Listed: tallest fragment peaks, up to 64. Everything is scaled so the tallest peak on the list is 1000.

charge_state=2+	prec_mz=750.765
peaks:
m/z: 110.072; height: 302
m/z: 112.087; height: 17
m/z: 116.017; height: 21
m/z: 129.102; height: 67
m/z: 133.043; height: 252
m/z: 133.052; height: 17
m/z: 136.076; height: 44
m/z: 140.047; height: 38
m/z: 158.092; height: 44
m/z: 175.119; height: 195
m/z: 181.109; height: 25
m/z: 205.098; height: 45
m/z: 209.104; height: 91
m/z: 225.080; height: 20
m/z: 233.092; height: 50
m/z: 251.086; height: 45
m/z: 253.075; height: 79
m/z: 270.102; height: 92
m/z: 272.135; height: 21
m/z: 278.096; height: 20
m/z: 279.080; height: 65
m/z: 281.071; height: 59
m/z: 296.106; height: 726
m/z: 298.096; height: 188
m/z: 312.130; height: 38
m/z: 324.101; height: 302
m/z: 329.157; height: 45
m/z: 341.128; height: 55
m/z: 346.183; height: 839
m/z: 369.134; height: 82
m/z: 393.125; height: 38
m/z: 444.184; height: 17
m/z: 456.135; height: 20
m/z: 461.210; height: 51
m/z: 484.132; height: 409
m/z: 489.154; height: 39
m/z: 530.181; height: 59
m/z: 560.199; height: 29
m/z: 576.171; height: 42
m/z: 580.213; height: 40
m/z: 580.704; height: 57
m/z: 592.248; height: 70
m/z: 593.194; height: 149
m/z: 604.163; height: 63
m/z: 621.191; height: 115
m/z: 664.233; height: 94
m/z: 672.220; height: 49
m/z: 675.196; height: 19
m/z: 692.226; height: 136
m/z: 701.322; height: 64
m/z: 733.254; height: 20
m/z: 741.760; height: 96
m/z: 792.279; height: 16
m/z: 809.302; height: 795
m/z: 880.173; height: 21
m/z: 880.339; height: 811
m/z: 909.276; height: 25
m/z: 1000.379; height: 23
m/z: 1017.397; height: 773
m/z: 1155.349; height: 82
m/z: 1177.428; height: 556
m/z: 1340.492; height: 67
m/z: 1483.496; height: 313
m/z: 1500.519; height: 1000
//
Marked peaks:
ion	m/z
y1 +R	175.119
y3 +GN	346.183
y4 +D	461.210
y5 +M	592.248
y7 +GC[Carbamidomethyl]	809.302
y8 +A	880.339
y9 +H	1017.397
y10 +C[Carbamidomethyl]	1177.428
y11 +Y	1340.492
b2 +C[Carbamidomethyl]Y	324.101
b3 +C[Carbamidomethyl]	484.132
b4 +H	621.191
b5 +A	692.226
b7 +GC[Carbamidomethyl]	909.276
b9 +MD	1155.349
y1-NH3	158.092
y2-NH3	272.135
y3-NH3	329.157
y4-NH3	444.184
y7-NH3	792.279
y9-NH3	1000.379
y10-H2O(2+)	580.213
y10-NH3(2+)	580.704
a1	133.043
a2	296.106
a3	456.135
a4	593.194
a5	664.233
p-H2O(2+)	741.760
p	1500.519
internal HA-CO	181.109
internal HA	209.104
internal C[Carbamidomethyl]H-CO	270.102
internal C[Carbamidomethyl]H	298.096
internal C[Carbamidomethyl]HA	369.134
immonium H	110.072
immonium R-NH3	112.087
immonium Y	136.076
Candidate sequences: {"C[Carbamidomethyl]YC[Carbamidomethyl]HAGC[Carbamidomethyl]MDGNR": "firm, 99%"}
Chemical formula: C56H85N21O20S4 | Theoretical neutral mass: 1499.5163 Da | Intensity explained: 86% | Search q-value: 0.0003 | Protein: Uncharacterized protein (NEMVEDRAFT_v1g210881, A7SE62) | Taxon: Nematostella vectensis | Residues whose order the peaks leave open: G6-C7, G10-N11

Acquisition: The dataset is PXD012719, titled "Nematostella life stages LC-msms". Organism of origin: Nematostella vectensis. Enzyme used for proteolysis: trypsin. MS used: Q Exactive. Fragment m/z values are singly charged equivalents where a charge could be assigned, and as recorded otherwise.